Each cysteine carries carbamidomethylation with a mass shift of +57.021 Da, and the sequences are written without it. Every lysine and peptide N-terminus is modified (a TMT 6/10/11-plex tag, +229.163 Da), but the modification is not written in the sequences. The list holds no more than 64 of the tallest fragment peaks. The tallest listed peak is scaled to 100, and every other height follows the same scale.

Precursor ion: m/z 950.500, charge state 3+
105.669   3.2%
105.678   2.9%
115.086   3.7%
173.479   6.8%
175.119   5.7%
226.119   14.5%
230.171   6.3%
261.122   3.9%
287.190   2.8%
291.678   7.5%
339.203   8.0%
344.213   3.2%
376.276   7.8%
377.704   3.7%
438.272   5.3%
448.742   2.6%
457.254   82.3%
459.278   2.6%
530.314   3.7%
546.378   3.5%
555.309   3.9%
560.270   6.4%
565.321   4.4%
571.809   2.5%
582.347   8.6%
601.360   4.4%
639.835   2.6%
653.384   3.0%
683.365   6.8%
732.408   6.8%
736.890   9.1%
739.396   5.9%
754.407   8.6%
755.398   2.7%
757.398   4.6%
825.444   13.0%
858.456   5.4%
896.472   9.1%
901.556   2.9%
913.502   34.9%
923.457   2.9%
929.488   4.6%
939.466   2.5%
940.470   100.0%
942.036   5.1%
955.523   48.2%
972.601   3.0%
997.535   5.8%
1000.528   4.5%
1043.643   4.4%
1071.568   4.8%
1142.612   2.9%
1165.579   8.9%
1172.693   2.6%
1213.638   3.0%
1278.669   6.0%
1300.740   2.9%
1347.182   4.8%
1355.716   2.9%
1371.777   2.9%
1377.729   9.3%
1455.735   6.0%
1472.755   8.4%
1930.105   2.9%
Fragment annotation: y(1) (175.119), y(5) (582.347), y(5)^2+ (291.678), y(6) (653.384), y(8) (913.502), y(8)^2+ (457.254), y(13) (1472.755), y(13)^2+ (736.890), y(17)^2+ (955.523), b(1) (287.190), b(2) (344.213), b(4) (555.309), b(5) (683.365), b(6) (754.407), b(7) (825.444), b(8) (940.470), b(10) (1165.579), b(11) (1278.669), b(12) (1377.729), y(5)-NH3 (565.321), y(8)-NH3 (896.472), y(8)-NH3^2+ (448.742), y(13)-NH3 (1455.735), internal PQ (226.119), internal PY (261.122), internal PQL (339.203), internal PQLV (438.272), internal PLAYD (560.270), whole tag (230.171)
Best candidate: GGPNQAADPQLVPLAYDPYAPPGRR, probability 0.99
PTMs: only the fixed ones | Elemental formula: C125[13C]4H198N35[15N]O37 | Calculated monoisotopic mass: 2848.4823 Da | Backbone bonds with an ion: 14 of 24 | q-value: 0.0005 | Protein match: FAS1 domain-containing protein (CHLRE_16g693950v5, A0A2K3CSC7) | Taxon: Chlamydomonas reinhardtii | Order taken from the database: P3-N4, P9-Q10, P13-D17, P18-Y19, P21-R24

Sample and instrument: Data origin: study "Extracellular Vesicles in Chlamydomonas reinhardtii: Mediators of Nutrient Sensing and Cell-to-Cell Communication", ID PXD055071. Source organism: Chlamydomonas reinhardtii. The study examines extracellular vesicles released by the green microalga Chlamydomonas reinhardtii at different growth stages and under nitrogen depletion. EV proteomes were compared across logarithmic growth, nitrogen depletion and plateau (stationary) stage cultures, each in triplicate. The sample: material: extracellular vesicles from culture medium. The peptides come from proteins digested with trypsin. Run on Orbitrap Fusion, fragmented with HCD.